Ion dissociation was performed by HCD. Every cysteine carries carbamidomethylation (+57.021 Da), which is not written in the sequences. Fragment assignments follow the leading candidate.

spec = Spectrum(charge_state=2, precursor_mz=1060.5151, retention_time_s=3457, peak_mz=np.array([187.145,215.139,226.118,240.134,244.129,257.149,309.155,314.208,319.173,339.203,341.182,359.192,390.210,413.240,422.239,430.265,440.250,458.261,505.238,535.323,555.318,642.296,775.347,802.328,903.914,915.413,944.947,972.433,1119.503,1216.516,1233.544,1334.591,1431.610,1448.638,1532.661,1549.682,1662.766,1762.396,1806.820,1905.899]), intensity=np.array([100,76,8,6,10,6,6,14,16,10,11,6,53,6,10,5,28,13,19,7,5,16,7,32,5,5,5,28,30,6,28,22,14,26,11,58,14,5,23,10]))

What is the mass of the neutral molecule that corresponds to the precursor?
Applying (m/z − 1.00728) × 2 yields 2119.016 Da.

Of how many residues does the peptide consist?
Number of residues: 20.

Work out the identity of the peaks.
m/z 187.145: a2+
m/z 215.139: b2+
m/z 226.118: int. VGS-H2O
m/z 244.129: int. VGS
m/z 314.208: b3+
m/z 319.173: y3+
m/z 359.192: int. GSIT
m/z 390.210: y4+
m/z 430.265: a5+
m/z 440.250: b5-H2O+
m/z 458.261: b5+
m/z 505.238: y5+
m/z 642.296: y6+
m/z 775.347: y14++
m/z 802.328: y7+
m/z 903.914: y17++
m/z 915.413: y8+
m/z 972.433: y9+
m/z 1119.503: y10+
m/z 1216.516: y11-NH3+
m/z 1233.544: y11+
m/z 1334.591: y12+
m/z 1431.610: y13-NH3+
m/z 1448.638: y13+
m/z 1532.661: y14-NH3+
m/z 1549.682: y14+
m/z 1662.766: y15+
m/z 1806.820: y17+
m/z 1905.899: y18+

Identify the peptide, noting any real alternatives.
TIVGSITNTNFGICHDAGRS
ID confidence: 99%
Could also be: none in contention

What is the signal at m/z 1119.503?
The peak at m/z 1119.503 is y10+: the last 10 residues (FGICHDAGRS), charge 1+.

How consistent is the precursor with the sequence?
That is an error of +1.9 ppm, since the calculated m/z is 1060.5131.

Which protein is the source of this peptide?
Colipase (CLPS, P04118), residues 91 to 110.